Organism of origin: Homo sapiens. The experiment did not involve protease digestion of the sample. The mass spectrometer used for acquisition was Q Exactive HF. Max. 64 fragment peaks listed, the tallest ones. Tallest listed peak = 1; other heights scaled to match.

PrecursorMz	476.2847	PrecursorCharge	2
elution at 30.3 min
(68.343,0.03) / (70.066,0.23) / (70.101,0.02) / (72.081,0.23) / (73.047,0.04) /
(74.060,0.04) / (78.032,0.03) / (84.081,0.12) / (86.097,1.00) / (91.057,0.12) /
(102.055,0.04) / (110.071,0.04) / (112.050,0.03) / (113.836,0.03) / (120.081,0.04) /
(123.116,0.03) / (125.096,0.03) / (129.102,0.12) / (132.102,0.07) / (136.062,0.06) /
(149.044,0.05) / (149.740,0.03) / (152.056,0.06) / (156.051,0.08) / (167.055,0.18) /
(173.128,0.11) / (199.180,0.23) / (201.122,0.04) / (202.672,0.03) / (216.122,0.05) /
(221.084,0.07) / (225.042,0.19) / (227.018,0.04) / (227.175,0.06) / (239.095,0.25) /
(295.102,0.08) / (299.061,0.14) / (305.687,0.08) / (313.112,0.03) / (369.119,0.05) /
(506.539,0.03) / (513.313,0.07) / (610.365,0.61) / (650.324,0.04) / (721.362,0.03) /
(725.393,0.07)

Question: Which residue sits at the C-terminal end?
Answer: Leucine or isoleucine (L/I)

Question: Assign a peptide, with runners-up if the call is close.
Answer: ILDPPRAGL
Probability: 0.98
Close rivals: none close

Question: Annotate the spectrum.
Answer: P immonium (70.07) | L/I immonium (86.10) | y1 (132.10) | a2 (199.18) | b2 (227.18) | y6²⁺ (305.69) | y5 (513.31) | y6 (610.37) | y7 (725.39)

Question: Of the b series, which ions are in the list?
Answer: b2.

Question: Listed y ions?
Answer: y1, y5, y6 and y7.

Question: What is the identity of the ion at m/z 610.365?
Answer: The peak at m/z 610.365 comes from y6, that is, the last 6 residues (PPRAGL), charge 1+.

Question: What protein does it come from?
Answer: tRNA (uracil-5-)-methyltransferase homolog A (TRMT2A, Q8IZ69), residues 508 to 516.